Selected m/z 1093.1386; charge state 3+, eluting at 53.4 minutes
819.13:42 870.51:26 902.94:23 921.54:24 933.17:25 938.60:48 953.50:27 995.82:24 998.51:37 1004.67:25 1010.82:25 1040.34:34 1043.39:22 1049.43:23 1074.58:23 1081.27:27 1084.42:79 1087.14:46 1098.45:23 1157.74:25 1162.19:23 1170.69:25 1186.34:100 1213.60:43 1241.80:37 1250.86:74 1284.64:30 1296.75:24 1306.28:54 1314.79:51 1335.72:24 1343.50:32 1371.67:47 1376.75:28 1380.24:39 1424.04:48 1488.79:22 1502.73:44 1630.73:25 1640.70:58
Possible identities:
- TSGDASMQEGFSSQSFQMSASKQEASFSSSR (very high)
PTMs: none | Elemental formula: C133H205N39O54S2 | Calculated monoisotopic mass: 3276.3935 Da | Precursor mass error: +0.1 ppm | Share of listed intensity explained: 53% | Backbone bonds with an ion: 16 of 30 | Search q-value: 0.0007 | Species: Pogona vitticeps | Precursor neutral mass: 3276.394 Da | Order taken from the database: T1-A5, S13-Q14, S15-F16, S21-K22, E24-R31
Fragment matches: 870.51 [y8] | 933.17 [y17^2] | 998.51 [y9] | 1040.34 [y19^2] | 1084.42 [y20^2] | 1087.14 [p-H2O^3] | 1157.74 [y21^2] | 1186.34 [y22^2] | 1213.60 [y11] | 1250.86 [y23^2] | 1284.64 [y12] | 1314.79 [y24^2] | 1371.67 [y13] | 1380.24 [y25^2] | 1424.04 [y26^2] | 1502.73 [y14] | 1630.73 [y15]

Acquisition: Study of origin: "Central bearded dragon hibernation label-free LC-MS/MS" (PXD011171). organism=Pogona vitticeps. Digested with trypsin. What were the spectra measured on? Orbitrap Fusion Lumos. Expect fragment mass errors of up to 0.5 m/z.